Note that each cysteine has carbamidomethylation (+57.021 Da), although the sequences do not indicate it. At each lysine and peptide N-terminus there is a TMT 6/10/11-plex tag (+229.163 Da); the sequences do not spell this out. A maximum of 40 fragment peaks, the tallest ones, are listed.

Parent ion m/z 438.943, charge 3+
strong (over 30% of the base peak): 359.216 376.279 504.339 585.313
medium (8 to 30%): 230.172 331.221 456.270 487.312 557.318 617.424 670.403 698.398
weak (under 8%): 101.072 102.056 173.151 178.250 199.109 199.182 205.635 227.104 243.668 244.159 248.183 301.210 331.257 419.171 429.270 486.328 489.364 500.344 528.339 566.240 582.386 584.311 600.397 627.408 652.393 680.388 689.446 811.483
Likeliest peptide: EPEILQK, 99%
Mods: only the fixed ones
Chemical formula: C54[13C]8H105N11[15N]2O17
Theoretical neutral mass: 1313.7960 Da
Share of listed intensity explained: 91%
Bonds covered: 6 of 6
Species: Desulfitobacterium hafniense
Neutral mass: 1313.807 Da
Residues whose order the peaks leave open: none
Ion assignments:
b3	585.31
y2	504.34
y1	376.28
b1	359.22
a3	557.32
b4	698.40
y2-NH3	487.31
whole tag	230.17
a4	670.40
y3	617.42
b2	456.27
a1	331.22
y2-H2O	486.33
y2-NH3(2+)	244.16
int(PE)	227.10
imm(E)	102.06
imm(Q)	101.07
y3-NH3	600.40
b5	811.48
b4-H2O	680.39
int(PE-CO)	199.11

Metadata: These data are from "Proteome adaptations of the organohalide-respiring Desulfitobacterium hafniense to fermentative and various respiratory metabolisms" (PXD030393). The origin of the sample is Desulfitobacterium hafniense DCB-2. Experimental condition: strain: DCB-2; material: cells; extract: OFF-Gel peptide fraction; fraction: 02. Proteins were digested with trypsin. Instrument: Orbitrap Fusion Lumos; fragmentation: HCD.